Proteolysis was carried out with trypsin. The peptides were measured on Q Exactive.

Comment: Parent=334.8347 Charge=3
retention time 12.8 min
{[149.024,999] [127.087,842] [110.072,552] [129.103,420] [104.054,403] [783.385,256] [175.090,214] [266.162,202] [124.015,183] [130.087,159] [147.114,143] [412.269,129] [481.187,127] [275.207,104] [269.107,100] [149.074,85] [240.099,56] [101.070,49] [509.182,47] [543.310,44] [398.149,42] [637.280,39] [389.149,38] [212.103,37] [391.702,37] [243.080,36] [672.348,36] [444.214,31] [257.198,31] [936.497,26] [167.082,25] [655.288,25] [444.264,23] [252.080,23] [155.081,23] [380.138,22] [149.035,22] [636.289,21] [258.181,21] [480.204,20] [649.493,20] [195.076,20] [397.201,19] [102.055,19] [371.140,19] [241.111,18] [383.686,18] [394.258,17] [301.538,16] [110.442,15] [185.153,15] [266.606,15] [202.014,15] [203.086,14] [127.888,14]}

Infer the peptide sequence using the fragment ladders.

From precursor m/z 334.8347 and charge 3+, the neutral mass comes to 1001.482 Da.

y ladder, read from the C-terminal end, beginning with water plus a proton (19.018):
y1 147.114: +128.096 = K
y2 275.207: +128.093 = K
y3 412.269: +137.062 = H
y4 543.310: +131.041 = M
y5 672.348: +129.038 = E
Interval from the last y ion to the full peptide (MH+): 330.14 = a gap (residues unknown)

So far the sequence reads [gap 330.14]EMHKK, with masses in place of the unread parts.

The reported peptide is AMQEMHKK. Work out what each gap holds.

The gap of 330.14 is AMQ, calculated 330.136.
Total: 1001.479 Da calculated, 1001.482 Da from the precursor.

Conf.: firm
Fragment ions:
ion	m/z
immonium H	110.072
y(1)-H2O	129.103
immonium M	104.054
y(6)-NH3	783.385
a(2)	175.090
y(1)-NH3	130.087
y(1)	147.114
y(3)	412.269
y(2)	275.207
immonium Q	101.070
y(4)	543.310
int. EMH	398.149
int. MQE	389.149
y(6)-H2O++	391.702
y(5)	672.348
y(2)-H2O	257.198
int. EMH-H2O	380.138
y(2)-NH3	258.181
int. MHK	397.201
immonium E	102.055
int. MQE-H2O	371.140
y(3)-H2O	394.258
b(2)	203.086